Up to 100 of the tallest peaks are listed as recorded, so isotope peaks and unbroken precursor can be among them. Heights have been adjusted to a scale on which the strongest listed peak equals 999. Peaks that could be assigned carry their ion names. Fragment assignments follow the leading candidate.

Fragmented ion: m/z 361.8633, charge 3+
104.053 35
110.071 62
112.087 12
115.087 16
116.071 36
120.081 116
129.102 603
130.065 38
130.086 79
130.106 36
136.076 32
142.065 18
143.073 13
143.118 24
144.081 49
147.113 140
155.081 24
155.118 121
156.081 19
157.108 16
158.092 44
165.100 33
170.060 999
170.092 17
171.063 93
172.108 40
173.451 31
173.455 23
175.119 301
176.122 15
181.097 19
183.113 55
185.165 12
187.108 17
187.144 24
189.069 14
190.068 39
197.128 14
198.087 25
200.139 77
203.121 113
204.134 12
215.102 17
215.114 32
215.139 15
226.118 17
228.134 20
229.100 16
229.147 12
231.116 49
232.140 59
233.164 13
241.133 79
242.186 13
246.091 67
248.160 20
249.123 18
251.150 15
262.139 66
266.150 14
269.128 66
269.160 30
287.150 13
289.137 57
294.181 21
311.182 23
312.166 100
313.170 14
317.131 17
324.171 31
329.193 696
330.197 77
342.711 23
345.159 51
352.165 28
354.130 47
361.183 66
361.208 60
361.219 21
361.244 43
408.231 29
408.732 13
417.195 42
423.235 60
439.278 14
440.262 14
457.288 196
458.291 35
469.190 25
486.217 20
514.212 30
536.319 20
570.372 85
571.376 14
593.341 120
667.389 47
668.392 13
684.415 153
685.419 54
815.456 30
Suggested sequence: unassigned
Precursor neutral mass: 1082.568 Da

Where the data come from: The study's record names Sulfurospirillum multivorans and Sulfurospirillum cavolei NBRC 109482. Recorded for this sample: material: cells; extract: crude extract, short SDS gel cleanup. The proteins underwent trypsin digestion. Peptides were fragmented with HCD and the spectra were recorded on Orbitrap Fusion.